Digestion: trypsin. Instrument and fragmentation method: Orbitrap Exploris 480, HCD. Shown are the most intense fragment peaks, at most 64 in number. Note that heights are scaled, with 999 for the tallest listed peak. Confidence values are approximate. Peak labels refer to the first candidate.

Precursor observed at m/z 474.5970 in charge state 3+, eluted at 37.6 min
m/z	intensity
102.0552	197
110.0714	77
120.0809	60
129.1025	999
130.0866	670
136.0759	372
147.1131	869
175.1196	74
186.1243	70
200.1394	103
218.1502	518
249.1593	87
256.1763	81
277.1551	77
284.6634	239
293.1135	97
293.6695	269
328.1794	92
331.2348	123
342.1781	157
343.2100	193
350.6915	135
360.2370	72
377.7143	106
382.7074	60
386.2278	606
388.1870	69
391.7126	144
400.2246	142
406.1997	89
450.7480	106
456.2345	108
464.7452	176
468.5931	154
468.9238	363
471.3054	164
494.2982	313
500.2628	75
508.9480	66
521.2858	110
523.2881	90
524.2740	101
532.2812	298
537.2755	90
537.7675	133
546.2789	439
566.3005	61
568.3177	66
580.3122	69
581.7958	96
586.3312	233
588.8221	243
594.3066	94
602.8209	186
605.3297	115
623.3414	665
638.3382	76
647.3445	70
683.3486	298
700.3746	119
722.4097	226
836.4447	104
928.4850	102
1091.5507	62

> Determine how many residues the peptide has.
12 amino acid residues.

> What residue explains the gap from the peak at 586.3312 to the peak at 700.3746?
The residue matching the gap of 114.0434 is asparagine (N), residue mass 114.0429.

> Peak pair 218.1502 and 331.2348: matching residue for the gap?
Peak-to-peak difference 113.0846; matches leucine or isoleucine (L/I), residue mass 113.0841.

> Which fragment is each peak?
147.1131 y(1) +K, 218.1502 y(2) +A, 331.2348 y(3) +L, 494.2982 y(4) +Y, 623.3414 y(5) +E, 722.4097 y(6) +V, 836.4447 y(7) +N, 256.1763 b(2) +RV, 343.2100 b(3) +S, 471.3054 b(4) +K, 586.3312 b(5) +D, 293.6695 b(5)²⁺, 700.3746 b(6) +N, 350.6915 b(6)²⁺, 400.2246 b(7)²⁺ +V, 928.4850 b(8) +E, 464.7452 b(8)²⁺, 1091.5507 b(9) +Y, 546.2789 b(9)²⁺, 602.8209 b(10)²⁺ +L, 638.3382 b(11)²⁺ +A, 129.1025 y(1)-H2O, 130.0866 y(1)-NH3, 200.1394 y(2)-H2O, 605.3297 y(5)-H2O, 120.0809 b(2)-NH3²⁺, 568.3177 b(5)-H2O, 284.6634 b(5)-H2O²⁺, 683.3486 b(6)-NH3, 342.1781 b(6)-NH3²⁺, 391.7126 b(7)-NH3²⁺, 456.2345 b(8)-NH3²⁺, 537.2755 b(9)-H2O²⁺, 537.7675 b(9)-NH3²⁺, 594.3066 b(10)-NH3²⁺, 468.5931 parent-H2O³⁺, 468.9238 parent-NH3³⁺, 249.1593 internal-YL-CO, 277.1551 internal-YL, 293.1135 internal-EY, 388.1870 internal-EYL-H2O, 406.1997 internal-EYL, 102.0552 Imm-E, 136.0759 Imm-Y

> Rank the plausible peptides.
- RVSKDNVEYLAK (0.99)

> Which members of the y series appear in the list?
y1, y2, y3, y4, y5, y6 and y7.

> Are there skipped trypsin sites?
The missed-cleavage count is 2, with no cut after R1 and K4.